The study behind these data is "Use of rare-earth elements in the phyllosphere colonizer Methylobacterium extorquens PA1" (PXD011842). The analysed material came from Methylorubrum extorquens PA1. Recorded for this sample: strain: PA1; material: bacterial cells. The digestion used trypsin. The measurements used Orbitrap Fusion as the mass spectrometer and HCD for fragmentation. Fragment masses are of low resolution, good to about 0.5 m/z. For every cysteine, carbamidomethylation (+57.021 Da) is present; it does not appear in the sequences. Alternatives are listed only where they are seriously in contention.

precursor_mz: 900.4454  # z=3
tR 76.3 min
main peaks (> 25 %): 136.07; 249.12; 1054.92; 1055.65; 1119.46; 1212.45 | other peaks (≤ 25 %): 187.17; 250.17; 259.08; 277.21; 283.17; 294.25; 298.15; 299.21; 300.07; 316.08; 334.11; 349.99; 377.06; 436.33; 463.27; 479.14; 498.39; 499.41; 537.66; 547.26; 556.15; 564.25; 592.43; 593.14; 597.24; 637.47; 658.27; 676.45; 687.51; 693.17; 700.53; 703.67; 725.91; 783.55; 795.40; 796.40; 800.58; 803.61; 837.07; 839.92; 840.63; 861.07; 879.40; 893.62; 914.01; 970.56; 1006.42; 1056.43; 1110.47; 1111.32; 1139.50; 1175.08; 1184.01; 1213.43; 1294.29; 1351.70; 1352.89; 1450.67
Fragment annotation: 294.25 -> y2, 436.33 -> y4, 893.62 -> y8, 1351.70 -> y14, 676.45 -> y14++, 1450.67 -> y15, 725.91 -> y15++, 783.55 -> y16++, 970.56 -> y19++, 1006.42 -> y20++, 1054.92 -> y21++, 1119.46 -> y22++, 1212.45 -> y24++, 277.21 -> b2, 334.11 -> b3, 463.27 -> b4, 592.43 -> b5, 249.12 -> a2, 564.25 -> a5, 703.67 -> b13++ or y21+++, 136.07 -> Imm-Y, 1352.89 -> y14 13C
Peptide candidates:
#1 LYGEEPANFLDVGGGASEEKVTAAFK: almost certain
Modified residues: none
Elemental formula: C121H183N29O41
Calculated mass: 2698.3126 Da
Protein's organism: Methylorubrum extorquens